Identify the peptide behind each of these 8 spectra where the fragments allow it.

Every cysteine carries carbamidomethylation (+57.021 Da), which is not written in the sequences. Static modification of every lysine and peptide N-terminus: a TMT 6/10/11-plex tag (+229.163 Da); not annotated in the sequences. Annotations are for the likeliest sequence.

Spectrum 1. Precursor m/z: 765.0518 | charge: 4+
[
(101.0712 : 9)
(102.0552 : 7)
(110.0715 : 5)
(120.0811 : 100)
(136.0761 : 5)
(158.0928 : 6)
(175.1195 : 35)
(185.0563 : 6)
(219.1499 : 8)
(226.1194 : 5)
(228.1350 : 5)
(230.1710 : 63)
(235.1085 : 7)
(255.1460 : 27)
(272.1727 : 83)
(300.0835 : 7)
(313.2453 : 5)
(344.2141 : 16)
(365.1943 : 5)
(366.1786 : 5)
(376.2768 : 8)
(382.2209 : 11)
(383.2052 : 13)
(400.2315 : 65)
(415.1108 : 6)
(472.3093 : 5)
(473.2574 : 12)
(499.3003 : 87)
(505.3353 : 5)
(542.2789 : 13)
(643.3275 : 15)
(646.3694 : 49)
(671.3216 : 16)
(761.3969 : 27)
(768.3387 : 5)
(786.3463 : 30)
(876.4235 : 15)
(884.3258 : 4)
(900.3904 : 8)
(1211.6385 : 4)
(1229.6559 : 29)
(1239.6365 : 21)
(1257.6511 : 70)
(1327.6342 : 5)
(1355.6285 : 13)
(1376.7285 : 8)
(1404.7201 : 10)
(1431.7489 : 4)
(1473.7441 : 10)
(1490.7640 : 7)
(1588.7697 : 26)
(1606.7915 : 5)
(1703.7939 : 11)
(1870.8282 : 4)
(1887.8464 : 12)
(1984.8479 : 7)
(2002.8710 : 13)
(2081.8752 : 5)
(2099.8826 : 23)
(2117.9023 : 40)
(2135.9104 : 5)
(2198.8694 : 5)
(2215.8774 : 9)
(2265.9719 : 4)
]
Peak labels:
Imm-Q 101.0712
Imm-E 102.0552
Imm-F 120.0811
y1-NH3 158.0928
y1 175.1195
int QP 226.1194
int VQ 228.1350
intact tag 230.1710
y2-NH3 255.1460
y2 272.1727
b1 344.2141
y3-H2O 382.2209
y3-NH3 383.2052
y3 400.2315
int NK 472.3093
b2 473.2574
y4 499.3003
int KF 505.3353
b3-H3PO4 542.2789
y5 646.3694
b4-H3PO4 671.3216
y6 761.3969
b5-H3PO4 786.3463
y7 876.4235
b5 884.3258
b6-H3PO4 900.3904
b7-H3PO4 1257.6511
a7 1327.6342
b7 1355.6285
b8-H3PO4 1404.7201
Assignment: NES(+79.97)EDNKFS(+79.97)DDS(+79.97)DDDFVQPR (99%)

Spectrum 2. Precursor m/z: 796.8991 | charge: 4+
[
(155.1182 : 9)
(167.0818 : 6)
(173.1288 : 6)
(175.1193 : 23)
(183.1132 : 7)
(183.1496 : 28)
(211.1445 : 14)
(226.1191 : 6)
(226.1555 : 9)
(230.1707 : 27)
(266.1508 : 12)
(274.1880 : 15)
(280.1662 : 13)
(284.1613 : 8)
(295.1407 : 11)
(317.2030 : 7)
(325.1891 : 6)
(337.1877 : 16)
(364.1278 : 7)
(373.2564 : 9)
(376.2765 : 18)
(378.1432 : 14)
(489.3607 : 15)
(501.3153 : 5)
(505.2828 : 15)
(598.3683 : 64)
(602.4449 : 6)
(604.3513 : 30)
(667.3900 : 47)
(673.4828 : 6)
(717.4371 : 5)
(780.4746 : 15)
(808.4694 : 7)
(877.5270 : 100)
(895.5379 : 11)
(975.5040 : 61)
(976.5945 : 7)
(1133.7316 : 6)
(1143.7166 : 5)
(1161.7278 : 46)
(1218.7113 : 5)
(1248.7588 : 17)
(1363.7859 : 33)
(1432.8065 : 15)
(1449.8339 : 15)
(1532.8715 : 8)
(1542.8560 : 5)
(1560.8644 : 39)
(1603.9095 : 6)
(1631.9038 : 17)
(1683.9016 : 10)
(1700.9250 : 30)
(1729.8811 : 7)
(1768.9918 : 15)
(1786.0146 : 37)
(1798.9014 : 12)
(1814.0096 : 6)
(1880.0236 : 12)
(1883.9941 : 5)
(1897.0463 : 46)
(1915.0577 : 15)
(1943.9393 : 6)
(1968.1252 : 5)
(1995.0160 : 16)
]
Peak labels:
y1 175.1193
int PL-CO 183.1496
int PL 211.1445
int PQ 226.1191
intact tag 230.1707
y2 274.1880
b1 317.2030
int PQV 325.1891
y3 373.2564
int PLS(+79.97) 378.1432
y4 501.3153
b3 505.2828
y5 598.3683
b4 604.3513
y6-H3PO4 667.3900
b5 717.4371
y7-H3PO4 780.4746
y8-H3PO4 877.5270
y8 975.5040
y9-H3PO4 976.5945
a7 1133.7316
b7-H2O 1143.7166
b7 1161.7278
b8 1248.7588
b9 1363.7859
b10-H3PO4 1432.8065
b11-H3PO4 1560.8644
b12-H3PO4 1631.9038
b12 1729.8811
b13-H3PO4 1798.9014
Assignment: STSVLSKSDS(+79.97)QAS(+79.97)LTVPLS(+79.97)PQVVR (65%) / STSVLSKSDS(+79.97)QASLT(+79.97)VPLS(+79.97)PQVVR (25%)

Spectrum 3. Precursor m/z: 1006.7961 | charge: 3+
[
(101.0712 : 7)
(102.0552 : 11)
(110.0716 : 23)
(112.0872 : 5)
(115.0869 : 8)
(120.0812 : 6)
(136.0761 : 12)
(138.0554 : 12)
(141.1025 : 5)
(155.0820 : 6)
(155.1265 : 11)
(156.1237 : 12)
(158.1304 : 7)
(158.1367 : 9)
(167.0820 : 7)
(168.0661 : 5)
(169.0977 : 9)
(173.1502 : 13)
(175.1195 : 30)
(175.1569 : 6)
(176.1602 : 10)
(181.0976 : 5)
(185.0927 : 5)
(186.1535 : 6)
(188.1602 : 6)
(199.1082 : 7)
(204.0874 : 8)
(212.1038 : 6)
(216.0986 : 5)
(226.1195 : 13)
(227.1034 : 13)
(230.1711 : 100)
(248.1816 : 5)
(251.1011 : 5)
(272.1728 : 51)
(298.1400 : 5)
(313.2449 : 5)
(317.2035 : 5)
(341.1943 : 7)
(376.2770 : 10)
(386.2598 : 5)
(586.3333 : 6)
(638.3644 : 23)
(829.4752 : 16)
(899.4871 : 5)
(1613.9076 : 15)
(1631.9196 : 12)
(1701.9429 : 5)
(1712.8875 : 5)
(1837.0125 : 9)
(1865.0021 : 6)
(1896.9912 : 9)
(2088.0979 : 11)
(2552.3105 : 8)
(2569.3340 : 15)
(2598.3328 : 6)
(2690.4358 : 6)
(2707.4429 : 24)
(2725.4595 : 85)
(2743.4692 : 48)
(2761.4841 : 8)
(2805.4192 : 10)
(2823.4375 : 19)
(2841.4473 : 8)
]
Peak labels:
Imm-Q 101.0712
Imm-R-NH3 112.0872
Imm-Y 136.0761
y1 175.1195
intact tag 230.1711
y2 272.1728
b1 317.2035
y3-H3PO4 341.1943
b4-H2O 586.3333
y6-H3PO4 638.3644
b6-H2O 829.4752
b11-H2O 1613.9076
b11 1631.9196
b12-NH3 1701.9429
Assignment: SLSSRSPKSQDSY(+79.97)PGS(+79.97)PSLS(+79.97)PR (25%) / SLSSRS(+79.97)PKSQDSYPGS(+79.97)PSLS(+79.97)PR (10%) / SLSSRS(+79.97)PKSQDSY(+79.97)PGSPSLS(+79.97)PR (10%) / SLSSRSPKSQDS(+79.97)Y(+79.97)PGSPSLS(+79.97)PR (5%) / something unlisted (50%)

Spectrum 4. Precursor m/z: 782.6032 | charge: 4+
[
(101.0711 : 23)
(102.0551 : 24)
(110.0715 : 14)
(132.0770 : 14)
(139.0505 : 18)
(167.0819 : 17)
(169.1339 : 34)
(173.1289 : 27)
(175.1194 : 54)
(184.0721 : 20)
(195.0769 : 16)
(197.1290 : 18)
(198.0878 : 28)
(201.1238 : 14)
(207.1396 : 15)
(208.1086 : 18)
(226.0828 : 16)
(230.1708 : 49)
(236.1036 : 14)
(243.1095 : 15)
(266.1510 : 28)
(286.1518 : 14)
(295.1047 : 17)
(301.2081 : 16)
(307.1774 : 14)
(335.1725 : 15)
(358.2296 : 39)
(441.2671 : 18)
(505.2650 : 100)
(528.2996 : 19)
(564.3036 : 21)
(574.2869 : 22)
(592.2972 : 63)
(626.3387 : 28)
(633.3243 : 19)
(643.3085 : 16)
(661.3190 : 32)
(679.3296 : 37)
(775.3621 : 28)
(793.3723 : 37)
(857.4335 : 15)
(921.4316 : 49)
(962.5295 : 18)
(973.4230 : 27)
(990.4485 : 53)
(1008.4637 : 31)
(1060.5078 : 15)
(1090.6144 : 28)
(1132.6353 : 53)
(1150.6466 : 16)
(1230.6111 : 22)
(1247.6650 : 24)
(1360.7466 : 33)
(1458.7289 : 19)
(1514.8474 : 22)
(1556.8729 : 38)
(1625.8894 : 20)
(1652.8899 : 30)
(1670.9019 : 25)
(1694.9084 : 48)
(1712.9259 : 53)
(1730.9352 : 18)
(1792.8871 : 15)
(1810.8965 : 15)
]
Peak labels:
Imm-Q 101.0711
Imm-E 102.0551
y1 175.1194
intact tag 230.1708
y2-H2O 286.1518
b1 301.2081
b2 358.2296
b3-CH4SO 441.2671
b3 505.2650
b4-CH4SO 528.2996
a4 564.3036
b4-H2O 574.2869
b4 592.2972
y5-H3PO4 626.3387
b5-H2O 661.3190
b5 679.3296
b6-H2O 775.3621
b6 793.3723
b7-CH4SO 857.4335
b7 921.4316
b8-H2O 990.4485
b8 1008.4637
y8-H3PO4 1060.5078
y10-H3PO4 1230.6111
y12-H3PO4 1458.7289
Assignment: AGM(+15.99)SSNQSISS(+79.97)PVLDAVPRT(+79.97)PS(+79.97)RER (65%) / AGM(+15.99)SSNQSIS(+79.97)SPVLDAVPRT(+79.97)PS(+79.97)RER (25%)

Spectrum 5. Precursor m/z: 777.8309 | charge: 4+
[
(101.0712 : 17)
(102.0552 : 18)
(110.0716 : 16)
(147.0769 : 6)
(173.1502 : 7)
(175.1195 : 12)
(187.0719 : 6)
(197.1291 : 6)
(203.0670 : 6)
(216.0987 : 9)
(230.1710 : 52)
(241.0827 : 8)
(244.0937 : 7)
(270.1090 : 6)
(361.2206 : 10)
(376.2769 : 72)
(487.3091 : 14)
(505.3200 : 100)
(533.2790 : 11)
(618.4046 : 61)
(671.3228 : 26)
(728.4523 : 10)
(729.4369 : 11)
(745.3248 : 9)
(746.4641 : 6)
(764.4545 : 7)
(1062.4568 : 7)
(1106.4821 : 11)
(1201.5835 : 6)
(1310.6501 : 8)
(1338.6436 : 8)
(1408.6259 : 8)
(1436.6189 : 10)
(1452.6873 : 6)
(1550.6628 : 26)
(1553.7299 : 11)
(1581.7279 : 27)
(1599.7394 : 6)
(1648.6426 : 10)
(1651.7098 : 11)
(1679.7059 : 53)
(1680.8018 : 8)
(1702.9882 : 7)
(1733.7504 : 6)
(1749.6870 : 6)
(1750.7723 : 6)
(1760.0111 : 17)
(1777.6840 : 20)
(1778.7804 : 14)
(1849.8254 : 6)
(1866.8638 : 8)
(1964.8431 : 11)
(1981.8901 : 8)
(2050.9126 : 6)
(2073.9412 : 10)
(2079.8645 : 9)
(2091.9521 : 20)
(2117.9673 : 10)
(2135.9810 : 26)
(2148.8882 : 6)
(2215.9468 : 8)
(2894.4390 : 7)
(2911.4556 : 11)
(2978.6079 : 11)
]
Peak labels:
Imm-Q 101.0712
Imm-E 102.0552
Imm-H 110.0716
intact tag 230.1710
y1 376.2769
y2-H2O 487.3091
y2 505.3200
b3 533.2790
y3 618.4046
y4-H2O 728.4523
y4-NH3 729.4369
y4 746.4641
b12-H3PO4 1648.6426
b13-H3PO4 1777.6840
Assignment: SSES(+79.97)S(+79.97)PNHS(+79.97)LHNEVADDSQLEK (60%) / something unlisted (40%)

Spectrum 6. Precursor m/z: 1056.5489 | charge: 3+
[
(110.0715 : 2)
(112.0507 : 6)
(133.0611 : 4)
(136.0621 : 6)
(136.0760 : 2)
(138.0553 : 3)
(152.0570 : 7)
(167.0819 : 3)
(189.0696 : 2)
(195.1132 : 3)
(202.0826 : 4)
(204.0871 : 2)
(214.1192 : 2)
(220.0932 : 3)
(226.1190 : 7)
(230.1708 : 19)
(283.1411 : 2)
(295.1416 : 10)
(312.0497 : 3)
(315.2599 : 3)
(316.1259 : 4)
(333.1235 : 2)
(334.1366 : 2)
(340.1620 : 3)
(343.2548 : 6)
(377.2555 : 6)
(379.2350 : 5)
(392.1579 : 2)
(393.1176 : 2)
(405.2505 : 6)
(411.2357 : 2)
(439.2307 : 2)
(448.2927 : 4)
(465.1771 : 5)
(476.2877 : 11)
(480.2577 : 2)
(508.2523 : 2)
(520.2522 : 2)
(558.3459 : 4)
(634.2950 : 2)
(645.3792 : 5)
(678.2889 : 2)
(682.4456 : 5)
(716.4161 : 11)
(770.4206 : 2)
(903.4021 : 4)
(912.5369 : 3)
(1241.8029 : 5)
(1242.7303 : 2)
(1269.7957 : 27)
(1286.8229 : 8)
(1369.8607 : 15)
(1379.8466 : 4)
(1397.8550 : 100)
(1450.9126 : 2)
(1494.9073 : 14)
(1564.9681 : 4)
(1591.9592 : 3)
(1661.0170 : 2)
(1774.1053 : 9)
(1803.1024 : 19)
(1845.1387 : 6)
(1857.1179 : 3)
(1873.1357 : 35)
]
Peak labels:
y1 133.0611
int MG 189.0696
int PP 195.1132
y2-H2O 202.0826
int GGV 214.1192
y2 220.0932
int QP 226.1190
intact tag 230.1708
int PQG 283.1411
a1 315.2599
y4-H2O 316.1259
int MGGS 333.1235
y4 334.1366
int PQGG 340.1620
b1 343.2548
int PPLA 379.2350
int PQS(+79.97) 393.1176
int PPPL 405.2505
int PQGGV 439.2307
y5 465.1771
int PPPLA 476.2877
b3 558.3459
b4 645.3792
y8 678.2889
int PVKQ 682.4456
b5 716.4161
y10 903.4021
b7 912.5369
a8 1241.8029
b8 1269.7957
a9 1369.8607
b9-H2O 1379.8466
b9 1397.8550
b10 1494.9073
b11 1591.9592
a14 1845.1387
b14 1873.1357
Assignment: ISQSAPVKQPPPLAPQS(+79.97)PQGGVMGGSN (99%)

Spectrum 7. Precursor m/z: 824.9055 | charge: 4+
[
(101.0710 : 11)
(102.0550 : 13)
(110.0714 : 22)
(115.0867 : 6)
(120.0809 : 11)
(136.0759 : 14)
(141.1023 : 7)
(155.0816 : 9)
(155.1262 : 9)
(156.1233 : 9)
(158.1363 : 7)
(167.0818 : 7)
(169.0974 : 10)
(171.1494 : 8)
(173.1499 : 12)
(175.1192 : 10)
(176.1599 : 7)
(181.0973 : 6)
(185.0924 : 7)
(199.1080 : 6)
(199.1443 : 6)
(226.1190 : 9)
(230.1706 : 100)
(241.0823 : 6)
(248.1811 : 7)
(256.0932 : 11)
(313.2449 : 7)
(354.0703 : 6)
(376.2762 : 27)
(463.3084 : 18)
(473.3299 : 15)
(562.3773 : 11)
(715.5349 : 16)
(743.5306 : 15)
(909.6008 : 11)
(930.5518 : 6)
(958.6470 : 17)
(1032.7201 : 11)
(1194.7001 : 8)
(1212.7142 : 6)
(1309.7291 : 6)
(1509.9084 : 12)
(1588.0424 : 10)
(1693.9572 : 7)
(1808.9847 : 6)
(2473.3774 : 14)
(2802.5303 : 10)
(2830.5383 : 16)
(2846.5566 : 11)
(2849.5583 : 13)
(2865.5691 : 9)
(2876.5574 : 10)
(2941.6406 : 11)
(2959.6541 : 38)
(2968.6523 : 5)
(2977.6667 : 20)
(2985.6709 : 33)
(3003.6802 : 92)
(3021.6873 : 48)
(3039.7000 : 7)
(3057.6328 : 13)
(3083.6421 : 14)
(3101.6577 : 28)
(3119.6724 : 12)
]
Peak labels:
Imm-E 102.0550
Imm-F 120.0809
intact tag 230.1706
y1 376.2762
y2 463.3084
y3 562.3773
a2 715.5349
b2 743.5306
b4-H3PO4 909.6008
y5 1032.7201
y9 1509.9084
y11-H3PO4 1693.9572
y12-H3PO4 1808.9847
Assignment: RKPS(+79.97)TS(+79.97)DDS(+79.97)DSNFEKIVSK (40%) / RKPS(+79.97)T(+79.97)SDDS(+79.97)DSNFEKIVSK (15%) / RKPST(+79.97)S(+79.97)DDS(+79.97)DSNFEKIVSK (15%) / RKPS(+79.97)TS(+79.97)DDSDS(+79.97)NFEKIVSK (5%) / something unlisted (25%)

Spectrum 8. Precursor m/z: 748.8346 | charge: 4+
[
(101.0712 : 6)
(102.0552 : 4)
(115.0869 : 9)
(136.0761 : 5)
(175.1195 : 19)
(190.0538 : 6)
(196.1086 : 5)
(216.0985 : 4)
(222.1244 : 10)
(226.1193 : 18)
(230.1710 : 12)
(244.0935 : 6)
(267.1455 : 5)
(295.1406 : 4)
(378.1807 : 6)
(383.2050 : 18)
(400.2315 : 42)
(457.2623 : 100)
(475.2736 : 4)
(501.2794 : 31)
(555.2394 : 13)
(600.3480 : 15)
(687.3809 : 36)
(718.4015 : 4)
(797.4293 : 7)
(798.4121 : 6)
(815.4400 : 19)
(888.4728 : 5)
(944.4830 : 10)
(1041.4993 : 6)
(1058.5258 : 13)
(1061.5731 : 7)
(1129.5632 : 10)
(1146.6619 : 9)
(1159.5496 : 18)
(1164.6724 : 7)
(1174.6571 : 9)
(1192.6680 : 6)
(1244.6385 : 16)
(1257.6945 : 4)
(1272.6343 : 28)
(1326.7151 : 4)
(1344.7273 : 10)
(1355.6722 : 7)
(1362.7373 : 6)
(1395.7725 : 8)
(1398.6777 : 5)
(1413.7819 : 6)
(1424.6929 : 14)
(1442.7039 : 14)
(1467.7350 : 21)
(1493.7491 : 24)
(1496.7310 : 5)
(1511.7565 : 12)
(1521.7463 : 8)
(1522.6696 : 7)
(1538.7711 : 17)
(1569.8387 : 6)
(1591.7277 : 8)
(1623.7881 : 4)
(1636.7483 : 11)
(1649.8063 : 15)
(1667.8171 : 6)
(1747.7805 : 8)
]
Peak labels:
Imm-Q 101.0712
Imm-E 102.0552
y1 175.1195
int QS 216.0985
int PQ 226.1193
intact tag 230.1710
int NE 244.0935
y3-NH3 383.2050
y3 400.2315
b3-H3PO4 457.2623
y4 501.2794
b3 555.2394
y5 600.3480
y6 687.3809
y7-H2O 797.4293
y7-NH3 798.4121
y7 815.4400
y8 944.4830
y9-NH3 1041.4993
y9 1058.5258
y10 1129.5632
b9-H3PO4 1159.5496
b10-H3PO4 1272.6343
Assignment: SGT(+79.97)PPRQGS(+79.97)ITS(+79.97)PQANEQSVTPQR (45%) / SGT(+79.97)PPRQGSIT(+79.97)S(+79.97)PQANEQSVTPQR (25%) / S(+79.97)GTPPRQGS(+79.97)ITS(+79.97)PQANEQSVTPQR (10%) / SGT(+79.97)PPRQGS(+79.97)IT(+79.97)SPQANEQSVTPQR (5%)

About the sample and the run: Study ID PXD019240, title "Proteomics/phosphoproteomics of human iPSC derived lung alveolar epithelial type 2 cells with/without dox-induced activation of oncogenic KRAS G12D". organism=Homo sapiens. Proteins were subjected to digestion with trypsin. MS used: Q Exactive HF-X. The software merged each recognised isotope cluster into one peak at charge 1.